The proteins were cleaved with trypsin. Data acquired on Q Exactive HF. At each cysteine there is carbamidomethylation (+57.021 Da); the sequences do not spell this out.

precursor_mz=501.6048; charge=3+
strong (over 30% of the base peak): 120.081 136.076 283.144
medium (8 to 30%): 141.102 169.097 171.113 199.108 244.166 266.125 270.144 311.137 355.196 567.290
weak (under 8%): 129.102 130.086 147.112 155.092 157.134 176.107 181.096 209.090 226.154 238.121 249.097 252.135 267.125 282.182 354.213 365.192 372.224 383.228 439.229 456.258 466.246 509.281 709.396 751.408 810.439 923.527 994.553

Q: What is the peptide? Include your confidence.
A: YFTPALTTVHQPK (prob. 99%)

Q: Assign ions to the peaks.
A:
120.081,Imm-F
129.102,y1-H2O
130.086,y1-NH3
136.076,Imm-Y
141.102,int(PA-CO)
147.112,y1
169.097,int(PA)
171.113,int(TP-CO)
181.096,int(TP-H2O)
199.108,int(TP)
226.154,y2-H2O
244.166,y2
252.135,int(TPA-H2O)
266.125,int(HQ)
270.144,int(TPA)
282.182,int(PAL)
283.144,a2
311.137,b2
354.213,y3-H2O
355.196,y3-NH3
365.192,int(VHQ)
372.224,y3
383.228,int(TPAL)
439.229,int(TTVH)
509.281,y4
709.396,y6
810.439,y7
923.527,y8

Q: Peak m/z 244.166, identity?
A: m/z 244.166: y2, the last 2 residues (PK), charge 1+.

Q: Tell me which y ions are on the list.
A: y1, y2, y3, y4, y6, y7 and y8.

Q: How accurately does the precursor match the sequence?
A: The error is -0.2 ppm, given a calculated m/z of 501.6049.